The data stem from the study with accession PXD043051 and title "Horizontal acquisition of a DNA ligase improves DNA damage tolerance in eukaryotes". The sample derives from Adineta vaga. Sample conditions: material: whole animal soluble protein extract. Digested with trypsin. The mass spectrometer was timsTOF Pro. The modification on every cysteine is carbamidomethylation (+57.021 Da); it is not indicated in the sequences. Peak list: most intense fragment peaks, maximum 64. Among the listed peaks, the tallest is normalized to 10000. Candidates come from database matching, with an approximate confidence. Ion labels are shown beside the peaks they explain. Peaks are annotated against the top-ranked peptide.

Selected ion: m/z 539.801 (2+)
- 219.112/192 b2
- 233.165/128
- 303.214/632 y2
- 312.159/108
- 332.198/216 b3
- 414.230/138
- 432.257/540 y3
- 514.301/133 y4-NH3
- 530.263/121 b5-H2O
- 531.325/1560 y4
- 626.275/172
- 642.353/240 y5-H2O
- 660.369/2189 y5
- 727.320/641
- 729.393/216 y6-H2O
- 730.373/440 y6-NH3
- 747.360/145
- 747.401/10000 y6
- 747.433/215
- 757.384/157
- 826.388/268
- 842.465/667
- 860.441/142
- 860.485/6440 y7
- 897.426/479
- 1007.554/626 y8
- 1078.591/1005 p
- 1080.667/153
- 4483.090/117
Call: AFLSEVEKR [0.99]
Modified residues: none
Elemental formula: C48H79N13O15
Calculated mass: 1077.5819 Da
Explained intensity: 87%
Neutral mass: 1077.587 Da
Order taken from the database: K8-R9